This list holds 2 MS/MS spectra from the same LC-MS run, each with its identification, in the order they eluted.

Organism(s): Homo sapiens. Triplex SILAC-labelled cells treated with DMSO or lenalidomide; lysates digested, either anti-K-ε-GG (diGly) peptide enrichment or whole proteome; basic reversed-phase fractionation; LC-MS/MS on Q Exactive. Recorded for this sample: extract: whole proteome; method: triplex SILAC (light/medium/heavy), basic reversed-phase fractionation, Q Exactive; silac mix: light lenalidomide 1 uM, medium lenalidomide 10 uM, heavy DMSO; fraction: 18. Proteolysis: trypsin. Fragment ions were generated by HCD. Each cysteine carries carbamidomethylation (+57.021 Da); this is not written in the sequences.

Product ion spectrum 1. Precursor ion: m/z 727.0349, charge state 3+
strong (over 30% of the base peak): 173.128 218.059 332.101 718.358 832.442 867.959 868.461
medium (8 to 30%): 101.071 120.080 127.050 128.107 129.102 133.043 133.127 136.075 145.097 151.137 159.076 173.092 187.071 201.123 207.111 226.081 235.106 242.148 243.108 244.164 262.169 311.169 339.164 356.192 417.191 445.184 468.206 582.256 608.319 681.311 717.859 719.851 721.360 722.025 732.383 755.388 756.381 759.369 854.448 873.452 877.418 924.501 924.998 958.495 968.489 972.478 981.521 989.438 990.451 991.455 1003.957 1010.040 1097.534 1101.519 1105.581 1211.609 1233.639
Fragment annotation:
- 244.164: y2
- 958.495: y8
- 732.383: y12^2+
- 832.442: y14^2+
- 867.959: y15^2+
- 924.501: y16^2+
- 981.521: y17^2+
- 1010.040: y18^2+
- 218.059: b2
- 332.101: b3
- 445.184: b4
- 718.358: b13^2+
- 129.102: y1-H2O
- 608.319: y10-H2O^2+
- 133.043: a1
- 417.191: a4
- 721.360: parent-NH3^3+
- 356.192: int. GNIA
- 120.080: imm F
- 868.461: y15^2+ iso1
- 924.998: y16^2+ iso1
Peptide candidates:
- CGNIASIMVFKDVNTREPK, probability 0.99
Modified residues: only the fixed ones | Precursor error: -4.4 ppm | Share of listed intensity explained: 46% | Backbone bonds with an ion: 9 of 18 | Observed mass: 2178.083 Da

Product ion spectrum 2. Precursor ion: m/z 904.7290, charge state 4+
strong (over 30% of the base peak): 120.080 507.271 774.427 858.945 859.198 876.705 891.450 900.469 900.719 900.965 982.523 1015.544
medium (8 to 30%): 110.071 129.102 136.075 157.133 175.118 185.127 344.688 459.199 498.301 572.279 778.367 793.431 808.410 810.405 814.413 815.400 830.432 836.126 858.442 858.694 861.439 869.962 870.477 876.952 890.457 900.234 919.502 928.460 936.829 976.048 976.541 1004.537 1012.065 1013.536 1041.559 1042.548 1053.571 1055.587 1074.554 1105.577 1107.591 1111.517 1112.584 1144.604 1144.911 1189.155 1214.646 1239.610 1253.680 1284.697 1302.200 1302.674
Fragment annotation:
- 175.118: y1
- 344.688: y5^2+
- 900.469: y7
- 1013.536: y8
- 507.271: y8^2+
- 869.962: y14^2+
- 919.502: y15^2+
- 976.048: y16^2+
- 1189.155: y21^2+
- 936.829: y25^3+
- 982.523: y26^3+
- 1015.544: y27^3+
- 1144.604: y30^3+
- 858.694: y30^4+
- 185.127: b2
- 459.199: b4
- 572.279: b5
- 808.410: b7
- 1111.517: b10
- 1239.610: b11
- 1302.200: b24^2+
- 157.133: a2
- 900.234: parent-H2O^4+
- 110.071: imm H
- 858.945: y30^4+ iso1
- 859.198: y30^4+ iso2
- 976.541: y16^2+ iso1
Peptide candidates:
- IANCIVHSTDKGPNSALVQQLIKDLPDEVRER, probability 0.90
Modified residues: only the fixed ones | Precursor error: +0.8 ppm | Share of listed intensity explained: 43% | Backbone bonds with an ion: 14 of 31 | Observed mass: 3614.887 Da